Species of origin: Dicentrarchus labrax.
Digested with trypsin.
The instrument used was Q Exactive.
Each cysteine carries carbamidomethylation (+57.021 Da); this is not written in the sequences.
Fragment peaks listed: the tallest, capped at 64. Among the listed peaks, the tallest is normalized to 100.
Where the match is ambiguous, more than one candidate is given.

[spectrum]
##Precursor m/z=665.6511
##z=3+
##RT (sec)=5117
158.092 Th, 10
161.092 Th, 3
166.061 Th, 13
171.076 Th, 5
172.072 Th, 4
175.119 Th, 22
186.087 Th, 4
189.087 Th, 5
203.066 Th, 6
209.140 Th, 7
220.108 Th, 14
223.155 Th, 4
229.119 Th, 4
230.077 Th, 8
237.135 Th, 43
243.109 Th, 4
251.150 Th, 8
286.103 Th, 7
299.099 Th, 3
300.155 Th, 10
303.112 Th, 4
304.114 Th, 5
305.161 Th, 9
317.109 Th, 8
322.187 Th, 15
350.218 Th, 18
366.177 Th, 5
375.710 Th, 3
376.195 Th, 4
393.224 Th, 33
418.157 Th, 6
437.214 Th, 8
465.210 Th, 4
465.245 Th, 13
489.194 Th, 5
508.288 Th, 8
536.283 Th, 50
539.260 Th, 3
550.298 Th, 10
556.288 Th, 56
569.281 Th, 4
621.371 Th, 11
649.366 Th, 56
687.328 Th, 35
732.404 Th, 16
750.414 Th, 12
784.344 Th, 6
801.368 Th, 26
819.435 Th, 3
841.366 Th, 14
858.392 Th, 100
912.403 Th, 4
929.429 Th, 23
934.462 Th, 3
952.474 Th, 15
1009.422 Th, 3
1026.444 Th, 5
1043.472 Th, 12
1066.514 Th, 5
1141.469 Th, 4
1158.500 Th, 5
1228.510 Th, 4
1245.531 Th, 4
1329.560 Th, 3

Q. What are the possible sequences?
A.
* VHLDAITSDNAGNMYAFR, 0.99

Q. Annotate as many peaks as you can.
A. 175.119 y(1), 322.187 y(2), 393.224 y(3), 556.288 y(4), 687.328 y(5), 801.368 y(6), 858.392 y(7), 929.429 y(8), 1043.472 y(9), 1158.500 y(10), 1245.531 y(11), 237.135 b(2), 350.218 b(3), 465.245 b(4), 536.283 b(5), 649.366 b(6), 750.414 b(7), 375.710 b(7)^2, 952.474 b(9), 1066.514 b(10), 569.281 b(11)^2, 158.092 y(1)-NH3, 305.161 y(2)-NH3, 376.195 y(3)-NH3, 539.260 y(4)-NH3, 784.344 y(6)-NH3, 841.366 y(7)-NH3, 912.403 y(8)-NH3, 1026.444 y(9)-NH3, 1141.469 y(10)-NH3, 1228.510 y(11)-NH3, 1329.560 y(12)-NH3, 732.404 b(7)-H2O, 819.435 b(8)-H2O, 934.462 b(9)-H2O, 209.140 a(2), 508.288 a(5), 621.371 a(6), 161.092 internal TS-CO, 171.076 internal TS-H2O, 172.072 internal GN, 186.087 internal NA, 189.087 internal TS, 203.066 internal SD, 223.155 internal HL-CO, 229.119 internal LD, 230.077 internal DN, 243.109 internal NAG, 251.150 internal HL, 286.103 internal TSD-H2O, 299.099 internal SDN-H2O, 300.155 internal LDA, 303.112 internal GNM, 304.114 internal TSD, 317.109 internal SDN, 366.177 internal HLD, 418.157 internal TSDN, 437.214 internal HLDA

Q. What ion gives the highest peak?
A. The ion y(7) gives the peak at m/z 858.392; it corresponds to the last 7 residues (GNMYAFR), charge 1+.